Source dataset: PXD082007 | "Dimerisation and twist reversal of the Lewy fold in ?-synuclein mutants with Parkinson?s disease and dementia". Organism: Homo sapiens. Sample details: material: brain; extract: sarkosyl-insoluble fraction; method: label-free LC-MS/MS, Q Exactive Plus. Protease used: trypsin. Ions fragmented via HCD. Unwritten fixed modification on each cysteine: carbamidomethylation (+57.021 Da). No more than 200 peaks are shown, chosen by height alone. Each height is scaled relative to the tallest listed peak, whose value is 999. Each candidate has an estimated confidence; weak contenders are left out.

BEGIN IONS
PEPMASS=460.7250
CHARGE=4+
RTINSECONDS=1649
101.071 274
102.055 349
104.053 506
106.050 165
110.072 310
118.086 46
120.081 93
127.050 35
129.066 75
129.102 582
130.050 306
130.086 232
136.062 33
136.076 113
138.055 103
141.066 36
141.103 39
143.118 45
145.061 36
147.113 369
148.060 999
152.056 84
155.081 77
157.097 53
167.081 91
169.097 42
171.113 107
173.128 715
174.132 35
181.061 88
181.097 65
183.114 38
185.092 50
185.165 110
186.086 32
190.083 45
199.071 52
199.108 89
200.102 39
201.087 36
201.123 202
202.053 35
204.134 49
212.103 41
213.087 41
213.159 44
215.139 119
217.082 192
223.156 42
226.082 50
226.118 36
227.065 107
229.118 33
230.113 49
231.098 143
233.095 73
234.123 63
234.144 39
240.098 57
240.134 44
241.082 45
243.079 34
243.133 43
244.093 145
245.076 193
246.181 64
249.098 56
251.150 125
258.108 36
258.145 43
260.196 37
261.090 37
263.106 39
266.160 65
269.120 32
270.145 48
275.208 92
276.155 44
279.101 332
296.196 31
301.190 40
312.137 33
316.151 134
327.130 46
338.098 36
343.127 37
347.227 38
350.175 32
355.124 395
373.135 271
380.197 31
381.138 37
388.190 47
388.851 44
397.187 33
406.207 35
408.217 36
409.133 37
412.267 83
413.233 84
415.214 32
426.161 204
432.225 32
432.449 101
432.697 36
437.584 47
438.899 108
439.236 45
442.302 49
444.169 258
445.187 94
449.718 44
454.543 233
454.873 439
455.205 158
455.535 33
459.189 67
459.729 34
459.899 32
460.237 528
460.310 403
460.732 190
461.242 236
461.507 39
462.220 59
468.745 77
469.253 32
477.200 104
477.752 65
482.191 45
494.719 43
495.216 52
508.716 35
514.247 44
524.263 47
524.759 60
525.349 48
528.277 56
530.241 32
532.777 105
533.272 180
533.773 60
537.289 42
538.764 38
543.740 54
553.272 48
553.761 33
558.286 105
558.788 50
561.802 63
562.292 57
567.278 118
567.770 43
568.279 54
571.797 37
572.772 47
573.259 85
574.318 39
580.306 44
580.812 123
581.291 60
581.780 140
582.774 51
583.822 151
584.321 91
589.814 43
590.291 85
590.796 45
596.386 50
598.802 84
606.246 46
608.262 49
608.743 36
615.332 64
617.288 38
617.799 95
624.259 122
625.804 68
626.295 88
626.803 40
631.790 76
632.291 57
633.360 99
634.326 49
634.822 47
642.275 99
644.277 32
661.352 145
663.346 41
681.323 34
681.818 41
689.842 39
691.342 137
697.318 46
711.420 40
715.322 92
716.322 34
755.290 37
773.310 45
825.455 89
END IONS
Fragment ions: y_1 +K (147.113), y_2 +K (275.208), y_3 +H (412.267), y_4 +L (525.349), y_5 +A (596.386), y_6 +D (711.420), y_7 +N (825.455), y_7^2+ (413.233), y_8^2+ +E (477.752), y_10^2+ +NQ (598.802), y_11^2+ +A (634.326), b_2 +SL (201.123), b_3 +D (316.151), b_4 +E (445.187), b_5 +Q (573.259), b_6 +A (644.277), y_1-18 (129.102), y_1-17 (130.086), y_8-18^2+ (468.745), y_9-18^2+ (532.777), y_9-17^2+ (533.272), y_10-17^2+ (590.291), y_11-17^2+ (625.804), y_12-17^2+ (689.842), b_2-18 (183.114), a_2 (173.128), internal-DEQ-18 (355.124), internal-DEQ (373.135), internal-DEQA (444.169), immonium Q (101.071), immonium E (102.055), immonium H (110.072), a_2 13C (174.132), y_9-17^2+ 13C (533.773), y_10-17^2+ 13C (590.796), y_11^2+ 13C (634.822)
First choice: SLDEQANQENDALHKK (prob. 0.99)
Modified residues: none
Theoretical neutral mass: 1838.8759 Da
Mass error: -2.7 ppm
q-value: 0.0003
Observed mass: 1838.871 Da
Order not shown by the fragments: S1-L2, N7-Q8